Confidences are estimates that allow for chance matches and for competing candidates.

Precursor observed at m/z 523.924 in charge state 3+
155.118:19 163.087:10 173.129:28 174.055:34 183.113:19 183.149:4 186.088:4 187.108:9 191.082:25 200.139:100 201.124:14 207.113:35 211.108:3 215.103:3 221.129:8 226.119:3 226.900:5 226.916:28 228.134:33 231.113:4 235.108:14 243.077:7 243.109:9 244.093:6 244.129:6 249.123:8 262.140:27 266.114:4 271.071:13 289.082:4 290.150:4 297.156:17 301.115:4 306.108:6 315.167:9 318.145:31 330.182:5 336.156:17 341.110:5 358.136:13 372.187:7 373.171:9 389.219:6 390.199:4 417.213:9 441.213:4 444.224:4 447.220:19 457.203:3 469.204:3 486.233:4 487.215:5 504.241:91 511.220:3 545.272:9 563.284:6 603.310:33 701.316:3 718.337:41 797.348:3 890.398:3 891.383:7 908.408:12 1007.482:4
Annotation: 173.129 = int IS-28; 183.113 = int IS-18; 186.088 = int GQ; 187.108 = int DV-28; 200.139 = a2; 201.124 = int IS; 207.113 = int SF-28; 211.108 = b2-17; 215.103 = int DV; 221.129 = int FT-28; 228.134 = b2; 231.113 = int FT-18; 235.108 = int SF; 243.109 = int GGQ; 244.093 = int QD; 244.129 = y2-18; 249.123 = int FT; 262.140 = y2; 290.150 = int VW[+3.9949]; 297.156 = b3-18; 301.115 = int GQD; 306.108 = int W[+3.9949]D; 315.167 = b3; 318.145 = int SFT-18; 336.156 = int SFT; 358.136 = int GGQD; 372.187 = y3-18; 373.171 = y3-17; 390.199 = y3; 444.224 = b4-18; 447.220 = y4; 486.233 = y5-18; 487.215 = y5-17; 504.241 = y5; 545.272 = b5-18; 563.284 = b5; 603.310 = y6; 701.316 = y7-17; 718.337 = y7; 890.398 = y8-18; 891.383 = y8-17; 908.408 = y8; 1007.482 = y9
Likeliest peptide: NISFTVW[+3.9949]DVGGQDK (very likely)
Modified residues: oxidation to kynurenine on W7
Formula: C69H104N18O24
Theoretical neutral mass: 1568.7471 Da
Bonds covered: 10 of 13
Residues the ladder does not order: N1-I2, F4-T5, D13-K14

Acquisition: Enzyme used for proteolysis: trypsin. Recorded with HCD fragmentation (instrument: Orbitrap Exploris 480).